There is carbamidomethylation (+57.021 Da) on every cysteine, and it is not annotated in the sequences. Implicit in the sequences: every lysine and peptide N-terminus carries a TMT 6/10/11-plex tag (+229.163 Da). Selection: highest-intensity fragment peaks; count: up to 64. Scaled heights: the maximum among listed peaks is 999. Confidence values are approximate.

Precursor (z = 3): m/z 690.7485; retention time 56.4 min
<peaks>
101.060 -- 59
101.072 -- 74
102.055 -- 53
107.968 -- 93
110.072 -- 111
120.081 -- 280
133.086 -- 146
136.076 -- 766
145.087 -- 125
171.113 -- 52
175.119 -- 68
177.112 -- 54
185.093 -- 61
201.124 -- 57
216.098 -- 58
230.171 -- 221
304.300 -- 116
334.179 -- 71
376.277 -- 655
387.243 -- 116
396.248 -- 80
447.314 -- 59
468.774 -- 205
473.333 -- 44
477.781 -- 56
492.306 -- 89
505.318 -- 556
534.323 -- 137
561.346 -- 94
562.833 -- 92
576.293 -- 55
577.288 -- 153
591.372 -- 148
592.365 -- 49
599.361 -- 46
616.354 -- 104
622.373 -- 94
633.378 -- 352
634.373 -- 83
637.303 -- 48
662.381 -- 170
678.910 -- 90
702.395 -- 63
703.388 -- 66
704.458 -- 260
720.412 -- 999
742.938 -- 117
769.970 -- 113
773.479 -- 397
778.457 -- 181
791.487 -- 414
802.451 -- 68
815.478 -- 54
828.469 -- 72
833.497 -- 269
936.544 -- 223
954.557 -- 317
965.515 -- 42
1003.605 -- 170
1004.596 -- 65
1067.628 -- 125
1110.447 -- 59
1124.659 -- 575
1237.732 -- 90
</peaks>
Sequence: YVVLSYLGLLSQEK, probability 99%
PTMs: only the fixed ones | Mass error: +2.8 ppm | Backbone bonds with an ion: 12 of 13 | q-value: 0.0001 | Neutral mass: 2069.224 Da | Order not fixed by the main ion series: Y1-V2
Matched peaks:
  101.072 immonium Q
  102.055 immonium E
  136.076 immonium Y
  171.113 int(LG)
  201.124 int(LS)
  216.098 int(SQ)
  230.171 tag ion
  334.179 int(YLG)
  376.277 y1
  492.306 b2
  505.318 y2
  591.372 b3
  616.354 y3-NH3
  633.378 y3
  702.395 y4-H2O
  703.388 y4-NH3
  704.458 b4
  720.412 y4
  773.479 b5-H2O
  791.487 b5
  815.478 y5-H2O
  833.497 y5
  936.544 b6-H2O
  954.557 b6
  1003.605 y7
  1067.628 b7
  1124.659 b8
  1237.732 b9

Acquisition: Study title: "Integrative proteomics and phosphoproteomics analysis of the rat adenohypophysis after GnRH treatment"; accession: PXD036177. The sample was prepared from Rattus norvegicus. The study asks how gonadotropin-releasing hormone (GnRH) stimulation changes protein abundance and protein phosphorylation in the rat adenohypophysis, in relation to FSH synthesis and secretion. Male rats received a GnRH analog (gonadorelin) or served as negative controls, three pooled replicates per group. Samples were TMT-labelled, combined, fractionated by high-pH HPLC and analysed for the proteome and an IMAC-enriched phosphoproteome. The sample: material: adenohypophysis; multiplexed conditions: negative control and GnRH (gonadorelin) treated. The sample was digested using trypsin. Measured on Q Exactive HF (HCD).